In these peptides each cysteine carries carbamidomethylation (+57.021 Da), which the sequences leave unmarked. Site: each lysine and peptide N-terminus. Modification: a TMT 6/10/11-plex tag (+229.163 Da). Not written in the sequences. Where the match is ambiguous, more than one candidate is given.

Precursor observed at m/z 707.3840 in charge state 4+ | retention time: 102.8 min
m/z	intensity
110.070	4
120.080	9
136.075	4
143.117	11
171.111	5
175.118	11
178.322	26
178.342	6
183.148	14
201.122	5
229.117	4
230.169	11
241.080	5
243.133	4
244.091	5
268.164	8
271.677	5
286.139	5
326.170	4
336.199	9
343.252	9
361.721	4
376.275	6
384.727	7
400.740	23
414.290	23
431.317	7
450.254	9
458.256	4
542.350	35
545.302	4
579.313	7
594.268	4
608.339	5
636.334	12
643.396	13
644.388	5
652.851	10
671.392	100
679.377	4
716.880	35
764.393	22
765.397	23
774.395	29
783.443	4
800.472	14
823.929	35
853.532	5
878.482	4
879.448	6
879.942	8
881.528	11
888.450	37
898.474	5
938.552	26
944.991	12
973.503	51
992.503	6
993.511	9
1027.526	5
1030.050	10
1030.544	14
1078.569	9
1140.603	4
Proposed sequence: LAQEPLGLEVDQFLEDVRLQER
Posterior probability: 99%
Modifications: only the fixed ones | Molecular formula: C122[13C]4H205N32[15N]O40 | Theoretical neutral mass: 2825.5126 Da | Error: -2.0 ppm | Matched intensity: 74% | Cleavages seen: 17 of 21 | Protein: Ribosome biogenesis protein NOP53 (NOP53, Q9NZM5) | Position in protein: 51-72 | Protein's organism: Homo sapiens | Observed mass: 2825.507 Da | Order not shown by the fragments: L14-E15, V17-R18, L19-E21
Peak labels: y1 = 175.118 | y4 = 545.302 | y6 = 800.472 | y6++ = 400.740 | y7++ = 458.256 | y9++ = 579.313 | y10++ = 652.851 | y11++ = 716.880 | y12++ = 774.395 | y13++ = 823.929 | y14++ = 888.450 | y15++ = 944.991 | y16++ = 973.503 | y17++ = 1030.050 | y18++ = 1078.569 | b1 = 343.252 | b2 = 414.290 | b3 = 542.350 | b4 = 671.392 | b6 = 881.528 | b7 = 938.552 | y6-NH3 = 783.443 | y7-NH3 = 898.474 | y9-NH3 = 1140.603 | y14-H2O++ = 879.448 | y14-NH3++ = 879.942 | a4 = 643.396 | a6 = 853.532 | internal-LG-CO = 143.117 | internal-LG = 171.111 | internal-EV-CO = 201.122 | internal-EV = 229.117 | internal-LE = 243.133 | internal-DQ = 244.091 | internal-PLG = 268.164 | imm. F = 120.080 | tag ion = 230.169 | y17++ M+1 = 1030.544

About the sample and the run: Material from Homo sapiens was analysed. Recorded for this sample: material: cultured cells. Enzyme: trypsin. Spectra were recorded on Orbitrap Fusion Lumos using HCD fragmentation.